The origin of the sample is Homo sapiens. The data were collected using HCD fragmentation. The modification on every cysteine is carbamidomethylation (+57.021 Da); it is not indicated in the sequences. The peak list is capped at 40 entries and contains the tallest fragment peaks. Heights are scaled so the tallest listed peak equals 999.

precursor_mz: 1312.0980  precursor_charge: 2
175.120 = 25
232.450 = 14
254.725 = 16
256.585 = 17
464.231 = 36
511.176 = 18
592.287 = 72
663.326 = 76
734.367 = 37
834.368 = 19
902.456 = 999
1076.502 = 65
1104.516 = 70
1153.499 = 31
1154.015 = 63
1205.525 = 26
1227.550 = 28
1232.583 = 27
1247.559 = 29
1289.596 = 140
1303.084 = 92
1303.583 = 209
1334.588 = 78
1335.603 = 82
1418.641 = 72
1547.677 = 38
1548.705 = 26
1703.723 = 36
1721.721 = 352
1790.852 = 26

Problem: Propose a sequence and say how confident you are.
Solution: LGFGGGSEENKEEGGASDPAAAQGMTR (99%)

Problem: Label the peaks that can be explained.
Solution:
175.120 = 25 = y1
232.450 = 14 = ?
254.725 = 16 = ?
256.585 = 17 = ?
464.231 = 36 = y4
511.176 = 18 = ?
592.287 = 72 = y5
663.326 = 76 = y6
734.367 = 37 = y7
834.368 = 19 = b9
902.456 = 999 = y9
1076.502 = 65 = b11
1104.516 = 70 = y11
1153.499 = 31 = y24^2
1154.015 = 63 = ?
1205.525 = 26 = ?
1227.550 = 28 = ?
1232.583 = 27 = y13
1247.559 = 29 = ?
1289.596 = 140 = y14
1303.084 = 92 = prec-H2O^2
1303.583 = 209 = prec-NH3^2
1334.588 = 78 = b13
1335.603 = 82 = b13 M+1
1418.641 = 72 = y15
1547.677 = 38 = y16
1548.705 = 26 = ?
1703.723 = 36 = b18-H2O
1721.721 = 352 = b18
1790.852 = 26 = ?